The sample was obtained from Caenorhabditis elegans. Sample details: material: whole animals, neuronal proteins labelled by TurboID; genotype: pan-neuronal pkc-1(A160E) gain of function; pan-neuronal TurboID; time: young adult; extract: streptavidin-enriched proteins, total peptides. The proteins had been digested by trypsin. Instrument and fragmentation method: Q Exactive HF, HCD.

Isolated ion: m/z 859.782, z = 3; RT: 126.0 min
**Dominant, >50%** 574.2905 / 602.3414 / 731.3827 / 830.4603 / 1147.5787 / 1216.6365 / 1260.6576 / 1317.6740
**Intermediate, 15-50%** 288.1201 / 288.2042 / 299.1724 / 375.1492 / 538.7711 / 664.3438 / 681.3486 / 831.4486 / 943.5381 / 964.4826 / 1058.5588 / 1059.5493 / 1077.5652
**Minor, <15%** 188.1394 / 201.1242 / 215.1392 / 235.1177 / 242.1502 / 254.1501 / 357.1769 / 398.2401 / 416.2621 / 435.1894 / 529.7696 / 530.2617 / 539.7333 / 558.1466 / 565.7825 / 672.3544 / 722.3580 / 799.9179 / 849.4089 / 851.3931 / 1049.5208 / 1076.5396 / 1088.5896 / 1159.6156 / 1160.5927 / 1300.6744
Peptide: (cam)-LQVEHPVSEAITGTDLVEWQLR [fair, 65%]; alternatively another sequence or form [speculative, 35%]
Annotation: [(215.1392, "internal IT"), (235.1177, "internal HP"), (242.1502, "internal QL"), (288.1201, "internal SEA"), (288.2042, "y2"), (299.1724, "b2"), (357.1769, "internal QVE"), (375.1492, "internal TGTD"), (398.2401, "b3"), (416.2621, "y3"), (529.7696, "b9-H2O++"), (530.2617, "b9-NH3++"), (538.7711, "b9++"), (565.7825, "b10-NH3++"), (574.2905, "b10++"), (602.3414, "y4"), (664.3438, "b5"), (672.3544, "b12-H2O++"), (681.3486, "b12++"), (731.3827, "y5"), (830.4603, "y6"), (943.5381, "y7"), (1058.5588, "y8"), (1076.5396, "b9"), (1147.5787, "b10"), (1159.6156, "y9"), (1216.6365, "y10"), (1260.6576, "b11"), (1300.6744, "y11-NH3"), (1317.6740, "y11")]